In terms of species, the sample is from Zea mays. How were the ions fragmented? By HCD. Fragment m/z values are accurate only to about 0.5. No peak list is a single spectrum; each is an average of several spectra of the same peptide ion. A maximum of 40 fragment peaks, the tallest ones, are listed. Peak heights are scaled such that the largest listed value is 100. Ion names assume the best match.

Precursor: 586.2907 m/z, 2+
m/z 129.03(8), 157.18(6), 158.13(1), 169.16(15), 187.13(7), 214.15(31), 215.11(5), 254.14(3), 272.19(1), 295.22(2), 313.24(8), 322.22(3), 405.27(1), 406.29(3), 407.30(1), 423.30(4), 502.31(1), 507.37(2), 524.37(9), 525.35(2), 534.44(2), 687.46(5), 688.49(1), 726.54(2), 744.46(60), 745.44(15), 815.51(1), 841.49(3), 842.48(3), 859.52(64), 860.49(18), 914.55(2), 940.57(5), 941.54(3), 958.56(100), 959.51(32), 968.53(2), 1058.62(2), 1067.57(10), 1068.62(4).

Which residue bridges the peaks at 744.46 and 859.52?
The gap equals 115.06 and corresponds to aspartate (D), which has a residue mass of 115.03.

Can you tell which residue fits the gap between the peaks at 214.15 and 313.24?
The gap amounts to 99.09; the matching residue is valine (V) at residue mass 99.07.

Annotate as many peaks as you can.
{"958.56": "y8", "859.52": "y7", "744.46": "y6", "959.51": "y8+i", "214.15": "b2", "860.49": "y7+i", "745.44": "y6+i", "524.37": "y4", "313.24": "b3", "157.18": "y1-H2O", "687.46": "y5", "940.57": "y8-H2O", "423.30": "y3", "841.49": "y7-H2O", "322.22": "y2", "406.29": "y3-NH3", "525.35": "y4+i", "295.22": "b3-H2O", "507.37": "y4-NH3", "688.49": "y5+i", "405.27": "y3-H2O"}

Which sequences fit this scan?
* NVVDGYTTFR | 99%

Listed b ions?
b2 and b3.

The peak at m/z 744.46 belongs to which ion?
For m/z 744.46, the assignment is y6: the last 6 residues (GYTTFR), charge 1+.

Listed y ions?
y2, y3, y4, y5, y6, y7 and y8.

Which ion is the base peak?
The peak at m/z 958.56 is y8: the last 8 residues (VDGYTTFR), charge 1+.